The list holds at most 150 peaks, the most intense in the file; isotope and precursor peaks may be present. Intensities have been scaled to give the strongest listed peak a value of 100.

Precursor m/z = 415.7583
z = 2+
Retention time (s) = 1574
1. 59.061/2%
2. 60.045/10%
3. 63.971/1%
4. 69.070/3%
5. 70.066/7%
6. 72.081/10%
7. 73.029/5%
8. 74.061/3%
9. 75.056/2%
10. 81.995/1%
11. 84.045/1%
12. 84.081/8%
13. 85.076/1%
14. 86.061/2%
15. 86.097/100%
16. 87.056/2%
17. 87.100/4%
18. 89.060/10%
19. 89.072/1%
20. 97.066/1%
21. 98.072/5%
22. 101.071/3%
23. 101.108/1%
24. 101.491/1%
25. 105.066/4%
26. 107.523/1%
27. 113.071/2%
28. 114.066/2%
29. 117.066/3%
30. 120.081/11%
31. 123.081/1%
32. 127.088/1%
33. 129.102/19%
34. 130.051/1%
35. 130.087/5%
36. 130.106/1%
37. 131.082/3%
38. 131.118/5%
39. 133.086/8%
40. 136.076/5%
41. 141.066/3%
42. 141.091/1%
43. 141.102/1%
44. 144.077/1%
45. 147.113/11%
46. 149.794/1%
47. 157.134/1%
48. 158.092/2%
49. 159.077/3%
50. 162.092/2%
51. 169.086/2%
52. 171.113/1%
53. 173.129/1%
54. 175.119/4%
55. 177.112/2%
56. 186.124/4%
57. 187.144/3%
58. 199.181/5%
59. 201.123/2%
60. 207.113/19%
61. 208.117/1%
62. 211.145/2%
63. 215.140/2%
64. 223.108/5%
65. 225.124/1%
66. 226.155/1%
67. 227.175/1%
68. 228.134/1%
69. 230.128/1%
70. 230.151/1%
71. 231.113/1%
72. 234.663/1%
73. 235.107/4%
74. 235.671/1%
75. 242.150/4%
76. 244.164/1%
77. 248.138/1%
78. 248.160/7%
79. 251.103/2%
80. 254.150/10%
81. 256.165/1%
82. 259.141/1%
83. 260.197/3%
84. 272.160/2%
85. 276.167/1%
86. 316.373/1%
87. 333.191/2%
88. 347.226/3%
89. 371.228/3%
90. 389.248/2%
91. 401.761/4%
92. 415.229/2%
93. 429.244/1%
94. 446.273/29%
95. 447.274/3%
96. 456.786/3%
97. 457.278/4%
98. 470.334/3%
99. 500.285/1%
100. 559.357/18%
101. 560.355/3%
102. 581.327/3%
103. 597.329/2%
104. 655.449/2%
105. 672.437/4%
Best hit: GTILGITR
Conf.: confident, 99%
Mods: none
Elemental formula: C36H67N11O11
Theoretical neutral mass: 829.5022 Da
Precursor mass error: -0.1 ppm
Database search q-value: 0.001
Protein's organism: Anaerostipes caccae
Marked peaks:
imm T 74.061
imm L/I 86.097
imm L/I M+1 87.100
a2 131.082
b2-H2O 141.066
y1-NH3 158.092
b2 159.077
int LG 171.113
y1 175.119
int TI-CO 187.144
int IL-CO 199.181
int TI 215.140
int IL 227.175
a3 244.164
b3-H2O 254.150
y2-NH3 259.141
b3 272.160
y2 276.167
y3 389.248
y4-NH3 429.244
y4 446.273
y4 M+1 447.274
y5 559.357
y5 M+1 560.355
y6 672.437

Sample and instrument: Species in the dataset: Anaerostipes caccae and Pseudoramibacter alactolyticus. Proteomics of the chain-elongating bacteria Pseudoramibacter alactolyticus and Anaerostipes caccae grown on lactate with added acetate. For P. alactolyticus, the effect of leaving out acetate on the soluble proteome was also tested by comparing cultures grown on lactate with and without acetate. Sample conditions: material: cells; time: mid-exponential phase. Proteins were proteolysed with trypsin. Measured on Q Exactive (HCD).